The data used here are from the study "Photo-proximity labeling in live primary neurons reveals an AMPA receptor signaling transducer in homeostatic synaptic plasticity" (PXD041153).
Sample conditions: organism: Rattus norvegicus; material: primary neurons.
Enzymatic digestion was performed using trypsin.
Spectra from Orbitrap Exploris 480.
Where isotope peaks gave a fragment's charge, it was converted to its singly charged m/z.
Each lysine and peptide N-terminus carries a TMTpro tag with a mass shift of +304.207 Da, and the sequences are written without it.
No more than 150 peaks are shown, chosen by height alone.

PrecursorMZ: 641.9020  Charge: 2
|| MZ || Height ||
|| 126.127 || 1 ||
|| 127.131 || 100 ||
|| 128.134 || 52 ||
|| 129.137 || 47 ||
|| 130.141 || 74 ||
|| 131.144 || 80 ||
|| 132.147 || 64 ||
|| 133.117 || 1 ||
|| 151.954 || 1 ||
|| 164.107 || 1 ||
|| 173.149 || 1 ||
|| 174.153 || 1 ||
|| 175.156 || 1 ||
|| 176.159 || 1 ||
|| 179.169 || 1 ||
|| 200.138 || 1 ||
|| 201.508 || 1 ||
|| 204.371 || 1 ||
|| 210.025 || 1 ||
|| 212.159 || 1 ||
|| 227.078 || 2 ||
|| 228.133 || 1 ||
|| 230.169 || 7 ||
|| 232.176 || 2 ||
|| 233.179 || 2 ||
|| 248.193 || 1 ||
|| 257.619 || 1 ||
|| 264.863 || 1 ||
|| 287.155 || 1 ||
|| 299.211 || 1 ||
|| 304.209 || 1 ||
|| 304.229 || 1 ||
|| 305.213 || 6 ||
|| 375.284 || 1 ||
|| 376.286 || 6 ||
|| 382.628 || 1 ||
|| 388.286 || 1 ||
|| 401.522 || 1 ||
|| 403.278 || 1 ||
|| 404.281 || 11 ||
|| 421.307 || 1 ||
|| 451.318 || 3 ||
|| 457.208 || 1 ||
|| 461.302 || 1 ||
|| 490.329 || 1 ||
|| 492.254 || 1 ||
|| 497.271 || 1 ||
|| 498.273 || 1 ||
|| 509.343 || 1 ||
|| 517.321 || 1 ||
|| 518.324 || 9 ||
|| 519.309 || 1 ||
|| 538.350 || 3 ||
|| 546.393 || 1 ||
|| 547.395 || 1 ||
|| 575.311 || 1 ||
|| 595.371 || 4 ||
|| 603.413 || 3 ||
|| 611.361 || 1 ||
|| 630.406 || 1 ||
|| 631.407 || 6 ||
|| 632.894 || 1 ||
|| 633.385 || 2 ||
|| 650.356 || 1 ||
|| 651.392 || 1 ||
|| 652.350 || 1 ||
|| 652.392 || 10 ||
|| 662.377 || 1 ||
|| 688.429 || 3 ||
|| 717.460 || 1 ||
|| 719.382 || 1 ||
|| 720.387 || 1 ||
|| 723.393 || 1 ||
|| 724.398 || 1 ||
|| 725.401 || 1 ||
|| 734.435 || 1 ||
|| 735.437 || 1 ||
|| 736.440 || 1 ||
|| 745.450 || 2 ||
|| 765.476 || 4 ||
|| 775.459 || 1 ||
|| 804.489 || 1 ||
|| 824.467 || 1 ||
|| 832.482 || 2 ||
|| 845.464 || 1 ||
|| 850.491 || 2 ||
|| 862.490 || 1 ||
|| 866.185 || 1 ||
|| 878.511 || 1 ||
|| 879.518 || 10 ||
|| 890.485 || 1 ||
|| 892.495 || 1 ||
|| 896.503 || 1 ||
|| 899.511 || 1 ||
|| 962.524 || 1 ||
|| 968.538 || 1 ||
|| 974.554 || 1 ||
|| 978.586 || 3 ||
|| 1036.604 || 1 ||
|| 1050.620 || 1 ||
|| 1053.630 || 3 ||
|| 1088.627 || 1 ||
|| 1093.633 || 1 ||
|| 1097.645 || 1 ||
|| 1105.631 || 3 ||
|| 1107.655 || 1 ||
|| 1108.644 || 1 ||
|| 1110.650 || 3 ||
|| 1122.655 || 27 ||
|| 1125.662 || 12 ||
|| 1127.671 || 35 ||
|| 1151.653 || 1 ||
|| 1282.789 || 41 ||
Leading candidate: VNLGGSK (prob. 0.99)
Modifications: only the fixed ones; Formula: C44[13C]14H101N11[15N]4O16; Precursor mass error: -0.6 ppm; Matched intensity: 81%; Backbone bonds with an ion: 6 of 6; Observed mass: 1281.789 Da; Specificity: one end was not made by the enzyme; Order taken from the database: none
Fragment annotation: y1 at 451.318; y2 at 538.350; y3 at 595.371; y4 at 652.392; y5 at 765.476; y6 at 879.518; b1 at 404.281; b2 at 518.324; b3 at 631.407; b4 at 688.429; b5 at 745.450; b6 at 832.482; y6-NH3 at 862.490; a1 at 376.286; a2 at 490.329; a3 at 603.413; a5 at 717.460; a6 at 804.489; prec-H2O(2+) at 632.894; prec-NH3(2+) at 633.385; prec at 1282.789; internal LGG at 228.133; intact tag at 305.213; tag reporter at 126.127; tag reporter at 127.131; tag reporter at 128.134; tag reporter at 129.137; tag reporter at 130.141; tag reporter at 131.144; tag reporter at 132.147